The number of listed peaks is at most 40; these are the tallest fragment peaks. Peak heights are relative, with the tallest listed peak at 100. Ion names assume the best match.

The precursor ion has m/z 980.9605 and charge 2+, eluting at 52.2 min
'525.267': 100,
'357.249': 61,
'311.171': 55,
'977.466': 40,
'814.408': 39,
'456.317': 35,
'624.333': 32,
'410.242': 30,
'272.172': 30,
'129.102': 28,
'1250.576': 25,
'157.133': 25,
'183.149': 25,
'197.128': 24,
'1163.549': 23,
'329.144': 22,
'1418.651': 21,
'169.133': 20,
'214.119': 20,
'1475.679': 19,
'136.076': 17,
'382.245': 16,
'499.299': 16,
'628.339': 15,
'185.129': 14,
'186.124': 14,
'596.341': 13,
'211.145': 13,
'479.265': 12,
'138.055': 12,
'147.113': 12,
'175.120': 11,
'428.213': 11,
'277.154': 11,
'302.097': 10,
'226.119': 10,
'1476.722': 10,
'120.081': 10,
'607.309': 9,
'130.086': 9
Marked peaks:
m/z 977.47: y8
m/z 814.41: y7
m/z 272.17: y2
m/z 1250.58: y10
m/z 157.13: a2
m/z 1163.55: y9
m/z 1418.65: y12
m/z 1475.68: y13
m/z 136.08: imm. Y
m/z 499.30: y4
m/z 628.34: y5
m/z 185.13: b2
m/z 175.12: y1
m/z 302.10: internal GDE
m/z 226.12: internal GPA
Proposed peptide: ALGDEGPASWYGEENLPR
Probability correct: 90%
Also possible: none found
Elemental formula: C86H125N23O30
Monoisotopic mass: 1959.8963 Da
Backbone bonds with an ion: 11 of 17
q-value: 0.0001

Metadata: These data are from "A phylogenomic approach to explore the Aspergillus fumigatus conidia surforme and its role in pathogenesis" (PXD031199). Recorded for this sample: material: conidial surface peptides (trypsin shaving); medium: potato dextrose agar. Proteins were cut into peptides with trypsin. Acquired on Q Exactive HF.